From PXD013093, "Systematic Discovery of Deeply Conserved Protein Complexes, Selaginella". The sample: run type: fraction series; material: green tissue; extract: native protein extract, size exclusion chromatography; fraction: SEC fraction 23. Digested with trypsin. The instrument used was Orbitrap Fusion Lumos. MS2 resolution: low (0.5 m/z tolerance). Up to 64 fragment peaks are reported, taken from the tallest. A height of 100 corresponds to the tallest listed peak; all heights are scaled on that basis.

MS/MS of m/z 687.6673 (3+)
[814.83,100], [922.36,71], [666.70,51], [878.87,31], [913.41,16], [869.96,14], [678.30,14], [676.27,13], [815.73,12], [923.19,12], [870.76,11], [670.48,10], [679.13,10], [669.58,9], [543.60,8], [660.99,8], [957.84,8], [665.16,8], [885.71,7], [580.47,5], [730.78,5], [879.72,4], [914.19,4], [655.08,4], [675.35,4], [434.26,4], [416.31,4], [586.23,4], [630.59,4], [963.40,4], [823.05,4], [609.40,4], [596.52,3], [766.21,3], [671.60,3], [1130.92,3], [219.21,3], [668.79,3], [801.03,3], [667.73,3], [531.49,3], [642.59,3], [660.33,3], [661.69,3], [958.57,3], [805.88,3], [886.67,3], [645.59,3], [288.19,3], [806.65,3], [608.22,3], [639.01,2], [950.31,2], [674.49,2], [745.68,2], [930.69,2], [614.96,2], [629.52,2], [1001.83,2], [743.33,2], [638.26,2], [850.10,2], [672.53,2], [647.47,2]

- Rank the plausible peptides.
  M[Oxidation]ASQPAMNSNKPNNVSLNK
ID confidence: very strong, 99%
Also possible: none found

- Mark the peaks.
  674.49	y6
665.16	y12++
814.83	y15++
543.60	y15+++
878.87	y16++
922.36	y17++
219.21	b2
434.26	b4
801.03	b15++
288.19	b3-H2O
913.41	y17-NH3++ or y17-H2O++
957.84	y18++ or b18++

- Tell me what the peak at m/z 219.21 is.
  m/z 219.21 is assigned as b2, that is, the first 2 residues (MA), charge 1+.

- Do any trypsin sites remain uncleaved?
  Zero missed sites.

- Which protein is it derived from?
  Rab family GTPase (Rab1a-1, D8RP83), residues 173 to 191.

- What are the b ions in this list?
  b2, b4 and b15.